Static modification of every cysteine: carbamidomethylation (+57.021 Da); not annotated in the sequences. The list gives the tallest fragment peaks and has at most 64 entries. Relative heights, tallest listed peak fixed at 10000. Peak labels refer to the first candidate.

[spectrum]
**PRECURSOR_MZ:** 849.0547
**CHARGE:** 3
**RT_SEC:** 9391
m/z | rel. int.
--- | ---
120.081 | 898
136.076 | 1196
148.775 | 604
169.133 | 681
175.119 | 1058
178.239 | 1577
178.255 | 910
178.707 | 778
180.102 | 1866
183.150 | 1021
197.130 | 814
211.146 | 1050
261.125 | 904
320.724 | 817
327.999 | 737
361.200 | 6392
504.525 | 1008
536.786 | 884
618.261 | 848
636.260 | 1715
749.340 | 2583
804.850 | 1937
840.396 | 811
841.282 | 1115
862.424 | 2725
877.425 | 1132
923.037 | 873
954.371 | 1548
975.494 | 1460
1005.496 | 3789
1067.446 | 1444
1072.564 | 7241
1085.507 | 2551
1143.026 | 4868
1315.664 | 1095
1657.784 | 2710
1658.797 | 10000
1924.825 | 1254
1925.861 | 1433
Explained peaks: 175.119 -> y1+ | 361.200 -> y2+ | 636.260 -> y4+ | 749.340 -> y5+ | 862.424 -> y6+ | 975.494 -> y7+ | 1072.564 -> y8+ | 536.786 -> y8++ | 1315.664 -> y10+ | 1005.496 -> y16++ | 1085.507 -> y17++ | 1143.026 -> y18++ | 261.125 -> b2+ | 841.282 -> b7+ | 954.371 -> b8+ | 1067.446 -> b9+ | 197.130 -> b2-CH4SO+ | 183.150 -> internal-PL-CO | 211.146 -> internal-PL | 136.076 -> imm Y
Likeliest peptide: IM(ox)DCPADLIYNEPLLICDWR plus a sodium ion in place of a proton (+21.982 Da), site not determined
Estimated confidence: very likely, 90%
Other possibilities: n/a
Organism: Caenorhabditis elegans; Precursor neutral mass: 2544.142 Da

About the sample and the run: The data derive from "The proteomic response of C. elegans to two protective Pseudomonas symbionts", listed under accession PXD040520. The sample analysed here came from Caenorhabditis elegans. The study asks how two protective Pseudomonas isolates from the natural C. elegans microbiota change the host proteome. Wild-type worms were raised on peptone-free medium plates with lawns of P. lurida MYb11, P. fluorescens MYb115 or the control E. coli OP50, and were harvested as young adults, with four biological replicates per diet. Proteins were digested with trypsin. Spectra were recorded on Orbitrap Fusion Lumos using HCD fragmentation.